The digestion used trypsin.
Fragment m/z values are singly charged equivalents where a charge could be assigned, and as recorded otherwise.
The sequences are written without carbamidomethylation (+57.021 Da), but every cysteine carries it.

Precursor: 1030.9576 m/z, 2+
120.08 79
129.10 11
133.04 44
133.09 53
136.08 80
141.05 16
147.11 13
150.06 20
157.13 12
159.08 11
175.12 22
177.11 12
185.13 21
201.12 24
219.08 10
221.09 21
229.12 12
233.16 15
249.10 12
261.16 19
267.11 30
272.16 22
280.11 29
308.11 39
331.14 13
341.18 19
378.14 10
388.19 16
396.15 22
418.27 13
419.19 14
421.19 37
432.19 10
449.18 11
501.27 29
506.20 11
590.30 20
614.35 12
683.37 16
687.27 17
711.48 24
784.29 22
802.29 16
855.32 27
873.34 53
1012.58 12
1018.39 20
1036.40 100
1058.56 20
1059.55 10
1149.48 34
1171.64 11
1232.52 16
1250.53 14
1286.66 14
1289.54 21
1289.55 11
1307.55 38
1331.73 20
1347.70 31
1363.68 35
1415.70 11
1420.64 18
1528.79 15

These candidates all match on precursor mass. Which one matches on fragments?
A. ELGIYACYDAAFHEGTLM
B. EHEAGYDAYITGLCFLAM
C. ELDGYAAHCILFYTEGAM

B - EHEAGYDAYITGLCFLAM.

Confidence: very high
Ions assigned:
imm F 120.08
imm C(cam) 133.04
imm Y 136.08
y1 150.06
internal LA-CO 157.13
internal TG 159.08
internal LA 185.13
y2 221.09
internal FL-CO 233.16
b2-H2O 249.10
internal FL 261.16
b2 267.11
internal ITG 272.16
internal CF-CO 280.11
internal CF 308.11
internal GLC 331.14
b3-H2O 378.14
b3 396.15
internal LCF 421.19
internal TGLC 432.19
b4-H2O 449.18
b5-H2O 506.20
b6 687.27
b7-H2O 784.29
b7 802.29
b8-H2O 855.32
b8 873.34
b9-H2O 1018.39
b9 1036.40
b10 1149.48
b11-H2O 1232.52
b11 1250.53
b12-H2O 1289.54
b12 1307.55
b13 1420.64